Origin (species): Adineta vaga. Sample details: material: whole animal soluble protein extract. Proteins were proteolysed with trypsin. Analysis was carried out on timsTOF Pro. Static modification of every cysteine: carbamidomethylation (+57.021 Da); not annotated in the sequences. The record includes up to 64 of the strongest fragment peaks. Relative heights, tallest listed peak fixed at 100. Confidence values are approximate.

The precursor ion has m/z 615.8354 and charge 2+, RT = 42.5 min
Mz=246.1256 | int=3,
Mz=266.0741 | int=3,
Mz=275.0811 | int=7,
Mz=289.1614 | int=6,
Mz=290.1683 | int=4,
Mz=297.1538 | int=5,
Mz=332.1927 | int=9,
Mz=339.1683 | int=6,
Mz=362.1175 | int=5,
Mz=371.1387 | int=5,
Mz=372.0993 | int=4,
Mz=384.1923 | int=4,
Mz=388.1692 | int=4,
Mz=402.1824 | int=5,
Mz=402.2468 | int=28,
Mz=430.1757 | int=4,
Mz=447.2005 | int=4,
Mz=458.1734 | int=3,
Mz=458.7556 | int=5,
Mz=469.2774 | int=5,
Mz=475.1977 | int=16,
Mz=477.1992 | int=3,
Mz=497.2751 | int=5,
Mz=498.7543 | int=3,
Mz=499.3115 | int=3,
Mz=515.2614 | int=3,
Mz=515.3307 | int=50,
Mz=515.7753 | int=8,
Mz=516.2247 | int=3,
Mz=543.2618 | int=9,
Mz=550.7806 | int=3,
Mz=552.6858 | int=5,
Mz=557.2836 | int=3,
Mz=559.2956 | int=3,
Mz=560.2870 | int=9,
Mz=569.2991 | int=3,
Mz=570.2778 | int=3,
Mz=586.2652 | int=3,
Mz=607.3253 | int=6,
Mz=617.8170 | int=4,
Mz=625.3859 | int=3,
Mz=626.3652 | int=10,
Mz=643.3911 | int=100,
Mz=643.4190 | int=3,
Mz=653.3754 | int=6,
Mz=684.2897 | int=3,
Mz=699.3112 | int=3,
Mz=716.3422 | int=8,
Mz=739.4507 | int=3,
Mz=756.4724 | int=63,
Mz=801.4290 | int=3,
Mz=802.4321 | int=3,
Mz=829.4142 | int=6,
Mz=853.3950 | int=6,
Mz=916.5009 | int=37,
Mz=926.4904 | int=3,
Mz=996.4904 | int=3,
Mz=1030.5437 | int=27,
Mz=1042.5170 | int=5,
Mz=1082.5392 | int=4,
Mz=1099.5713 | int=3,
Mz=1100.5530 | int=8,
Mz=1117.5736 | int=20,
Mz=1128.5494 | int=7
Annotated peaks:
y2 +NR 289.1614
y3 +L 402.2468
y4 +I 515.3307
y5 +Q 643.3911
y6 +I 756.4724
y7 +C 916.5009
y7^2 458.7556
y8 +N 1030.5437
y8^2 515.7753
y9 +S 1117.5736
y9^2 559.2956
b4 475.1977
b6 +IQ 716.3422
b7 +I 829.4142
y5-NH3 626.3652
y6-NH3 739.4507
y9-H2O 1099.5713
y9-NH3 1100.5530
y9-NH3^2 550.7806
b3-H2O 297.1538
b4-NH3 458.1734
b5-H2O 570.2778
b6-NH3 699.3112
a4 447.2005
a7 801.4290
precursor-NH3^2 607.3253
NC internal 275.0811
CIQ internal 402.1824
QILN internal 469.2774
CIQI internal 515.2614
NCIQ internal 516.2247
a7+i 802.4321
Peptide call: LSNCIQILNR
How sure: 0.99
Modifications: only the fixed ones | Formula: C51H91N17O16S | Calculated mass: 1229.6550 Da | Precursor mass error: +1.0 ppm | Explained intensity: 76% | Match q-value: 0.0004 | Measured neutral mass: 1229.656 Da